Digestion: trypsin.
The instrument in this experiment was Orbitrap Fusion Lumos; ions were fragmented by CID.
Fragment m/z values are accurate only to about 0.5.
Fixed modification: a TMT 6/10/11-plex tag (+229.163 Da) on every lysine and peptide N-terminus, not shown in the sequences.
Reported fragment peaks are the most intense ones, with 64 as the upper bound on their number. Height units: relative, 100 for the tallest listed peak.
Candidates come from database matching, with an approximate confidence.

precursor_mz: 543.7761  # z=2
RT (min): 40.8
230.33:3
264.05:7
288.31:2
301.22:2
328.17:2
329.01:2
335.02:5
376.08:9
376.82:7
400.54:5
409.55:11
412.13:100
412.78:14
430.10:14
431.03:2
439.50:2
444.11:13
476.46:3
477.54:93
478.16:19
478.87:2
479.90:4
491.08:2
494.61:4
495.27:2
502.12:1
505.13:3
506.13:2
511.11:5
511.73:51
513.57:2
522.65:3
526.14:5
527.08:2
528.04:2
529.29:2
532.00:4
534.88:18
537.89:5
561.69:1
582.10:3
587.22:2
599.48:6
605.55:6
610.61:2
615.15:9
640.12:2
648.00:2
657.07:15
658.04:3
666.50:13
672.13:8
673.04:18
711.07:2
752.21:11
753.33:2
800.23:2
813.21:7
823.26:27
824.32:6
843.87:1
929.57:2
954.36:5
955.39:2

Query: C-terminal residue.
Asparagine, i.e. N.

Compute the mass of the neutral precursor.
In daltons, 1085.538, from (m/z − 1.00728) × 2.

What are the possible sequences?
{"AEPPQAMN": "secure, 98%"}

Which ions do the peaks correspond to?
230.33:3 unassigned
264.05:7 y2
288.31:2 unassigned
301.22:2 unassigned
328.17:2 unassigned
329.01:2 unassigned
335.02:5 y3
376.08:9 unassigned
376.82:7 unassigned
400.54:5 unassigned
409.55:11 unassigned
412.13:100 b2-H2O
412.78:14 unassigned
430.10:14 b2
431.03:2 b2 M+1
439.50:2 unassigned
444.11:13 unassigned
476.46:3 unassigned
477.54:93 unassigned
478.16:19 unassigned
478.87:2 unassigned
479.90:4 unassigned
491.08:2 unassigned
494.61:4 unassigned
495.27:2 unassigned
502.12:1 unassigned
505.13:3 unassigned
506.13:2 unassigned
511.11:5 unassigned
511.73:51 unassigned
513.57:2 unassigned
522.65:3 unassigned
526.14:5 unassigned
527.08:2 unassigned
528.04:2 unassigned
529.29:2 unassigned
532.00:4 unassigned
534.88:18 prec-H2O++
537.89:5 unassigned
561.69:1 unassigned
582.10:3 unassigned
587.22:2 unassigned
599.48:6 unassigned
605.55:6 unassigned
610.61:2 unassigned
615.15:9 unassigned
640.12:2 unassigned
648.00:2 unassigned
657.07:15 y6
658.04:3 y6 M+1
666.50:13 unassigned
672.13:8 unassigned
673.04:18 unassigned
711.07:2 unassigned
752.21:11 b5
753.33:2 b5 M+1
800.23:2 unassigned
813.21:7 unassigned
823.26:27 b6
824.32:6 b6 M+1
843.87:1 unassigned
929.57:2 unassigned
954.36:5 b7
955.39:2 b7 M+1

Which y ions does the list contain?
y2, y3 and y6.

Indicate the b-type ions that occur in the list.
b2, b5, b6 and b7.